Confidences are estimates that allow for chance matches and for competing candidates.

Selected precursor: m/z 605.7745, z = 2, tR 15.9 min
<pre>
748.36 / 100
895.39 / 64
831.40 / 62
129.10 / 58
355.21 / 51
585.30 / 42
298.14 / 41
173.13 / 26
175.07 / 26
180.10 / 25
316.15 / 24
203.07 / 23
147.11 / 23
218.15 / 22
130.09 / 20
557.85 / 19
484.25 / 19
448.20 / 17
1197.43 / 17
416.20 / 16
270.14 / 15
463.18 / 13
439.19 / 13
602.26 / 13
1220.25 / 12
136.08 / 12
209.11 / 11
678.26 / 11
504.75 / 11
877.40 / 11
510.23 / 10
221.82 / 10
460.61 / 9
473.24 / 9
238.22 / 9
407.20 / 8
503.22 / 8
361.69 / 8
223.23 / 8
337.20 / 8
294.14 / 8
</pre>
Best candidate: DSIM[Oxidation]YTEHAK, 0.99
Theoretical neutral mass: 1209.5336 Da
Precursor mass error: +0.7 ppm
Matched intensity: 74%
Bonds covered: 8 of 9
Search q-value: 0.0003
Order not shown by the fragments: D1-S2
Matched peaks:
ion	m/z
y1-H2O	129.10
y1-NH3	130.09
imm Y	136.08
y1	147.11
a2	175.07
b2	203.07
int(HA)	209.11
y2	218.15
b3-H2O	298.14
b3	316.15
y3-H2O	337.20
y3	355.21
y7-CH4SO²⁺	416.20
y7-H2O²⁺	439.19
y7²⁺	448.20
b4	463.18
y4	484.25
y8²⁺	504.75
y5	585.30
y6	748.36
y7-CH4SO	831.40
y7	895.39

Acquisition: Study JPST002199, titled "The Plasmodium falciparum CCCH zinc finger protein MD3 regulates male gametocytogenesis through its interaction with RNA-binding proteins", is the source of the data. BioID proximity labelling in gametocytes, streptavidin enrichment of biotinylated proteins, then LC-MS/MS proteomics. The sample: organism: Plasmodium falciparum. The digesting enzyme was trypsin. Peptides were fragmented with HCD.